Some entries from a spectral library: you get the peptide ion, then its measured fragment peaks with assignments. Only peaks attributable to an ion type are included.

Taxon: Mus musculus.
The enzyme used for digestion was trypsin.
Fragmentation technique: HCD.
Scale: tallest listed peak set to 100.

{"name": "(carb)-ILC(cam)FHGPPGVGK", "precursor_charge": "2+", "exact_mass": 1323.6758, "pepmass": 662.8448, "peakList": [[110.072, 33, "immonium H"], [120.081, 17, "immonium F"], [129.102, 100, "a(1)"], [130.086, 23, "y(1)-NH3"], [133.043, 26, "immonium C(cam)"], [147.113, 33, "y(1)"], [157.097, 51, "b(1)"], [186.124, 22, "y(2)-H2O"], [204.134, 74, "y(2)"], [214.119, 13, "internal GVG"], [270.181, 26, "b(2)"], [274.122, 13, "internal LC(cam)"], [360.223, 6, "y(4)"], [374.708, 7, "y(8)^2"], [408.224, 14, "internal PPGVG"], [445.166, 8, "internal C(cam)FH"], [457.278, 22, "y(5)"], [528.258, 13, "y(10)^2"], [554.330, 64, "y(6)"], [584.801, 16, "y(11)^2"], [611.351, 91, "y(7)"], [714.340, 13, "b(5)"], [748.410, 48, "y(8)"], [771.359, 22, "b(6)"], [895.475, 24, "y(9)"], [965.466, 12, "b(8)"], [1022.493, 26, "b(9)"], [1055.513, 39, "y(10)"], [1121.557, 7, "b(10)"], [1168.589, 13, "y(11)"]]}
Match confidence: good, 85%

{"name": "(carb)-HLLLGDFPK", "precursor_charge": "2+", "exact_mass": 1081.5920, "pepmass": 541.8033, "peakList": [[110.072, 59, "immonium H"], [120.081, 20, "immonium F"], [129.102, 20, "y(1)-H2O"], [130.086, 5, "y(1)-NH3"], [147.113, 20, "y(1)"], [153.077, 43, "a(1)"], [181.072, 57, "b(1)"], [199.180, 6, "internal LL-CO"], [226.155, 21, "y(2)-H2O"], [227.176, 7, "internal LL"], [244.166, 100, "y(2)"], [266.161, 4, "a(2)"], [286.140, 7, "internal LGD"], [294.156, 38, "b(2)"], [320.124, 4, "internal GDF"], [340.259, 4, "internal LLL"], [391.235, 26, "y(3)"], [399.224, 6, "internal LLGD"], [407.241, 9, "b(3)"], [433.208, 6, "internal LGDF"], [506.261, 4, "y(4)"], [563.283, 27, "y(5)"], [676.366, 41, "y(6)"], [789.451, 41, "y(7)"], [902.535, 28, "y(8)"]]}
Match confidence: good, 90%